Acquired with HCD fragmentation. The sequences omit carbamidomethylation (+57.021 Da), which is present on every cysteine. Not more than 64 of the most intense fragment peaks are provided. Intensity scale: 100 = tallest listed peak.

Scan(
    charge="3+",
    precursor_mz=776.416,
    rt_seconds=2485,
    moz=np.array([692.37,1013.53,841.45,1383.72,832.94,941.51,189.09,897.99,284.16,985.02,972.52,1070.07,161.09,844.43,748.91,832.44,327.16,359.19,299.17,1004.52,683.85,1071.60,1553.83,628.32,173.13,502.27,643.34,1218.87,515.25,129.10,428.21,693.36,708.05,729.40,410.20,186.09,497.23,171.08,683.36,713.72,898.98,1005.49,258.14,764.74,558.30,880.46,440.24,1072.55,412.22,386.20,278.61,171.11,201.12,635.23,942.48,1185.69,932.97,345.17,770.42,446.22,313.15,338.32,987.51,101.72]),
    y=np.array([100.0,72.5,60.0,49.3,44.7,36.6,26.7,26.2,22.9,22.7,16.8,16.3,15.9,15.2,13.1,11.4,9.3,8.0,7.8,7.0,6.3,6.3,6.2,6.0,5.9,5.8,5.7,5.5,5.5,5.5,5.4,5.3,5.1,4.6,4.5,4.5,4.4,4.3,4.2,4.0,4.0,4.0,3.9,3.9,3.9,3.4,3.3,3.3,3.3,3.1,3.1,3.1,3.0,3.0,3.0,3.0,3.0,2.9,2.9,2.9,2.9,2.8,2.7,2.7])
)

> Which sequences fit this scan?
TSLGSSIQGLPTNVKDQVQQAR
ID confidence: confident

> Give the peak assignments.
692.37 -> y(12)++, 1013.53 -> y(19)++, 841.45 -> y(15)++, 1383.72 -> y(12), 832.94 -> y(15)-NH3++, 941.51 -> y(17)++, 189.09 -> b(2), 897.99 -> y(16)++, 284.16 -> b(3)-H2O, 985.02 -> y(18)++, 972.52 -> y(8), 1070.07 -> y(20)++, 161.09 -> a(2), 844.43 -> y(7), 748.91 -> y(13)++, 832.44 -> y(15)-H2O++, 359.19 -> b(4), 299.17 -> internal IQG, 1004.52 -> y(19)-H2O++, 683.85 -> y(12)-NH3++, 1071.60 -> y(9), 1553.83 -> y(14), 628.32 -> b(7)-H2O, 502.27 -> y(4), 515.25 -> b(6)-H2O, 428.21 -> b(5)-H2O, 729.40 -> y(6), 186.09 -> internal QG, 171.08 -> b(2)-H2O, 683.36 -> y(12)-H2O++, 713.72 -> y(20)+++, 258.14 -> internal SLG, 412.22 -> internal PTNV, 386.20 -> internal SIQG, 171.11 -> internal LG, 345.17 -> internal SLGS, 446.22 -> b(5)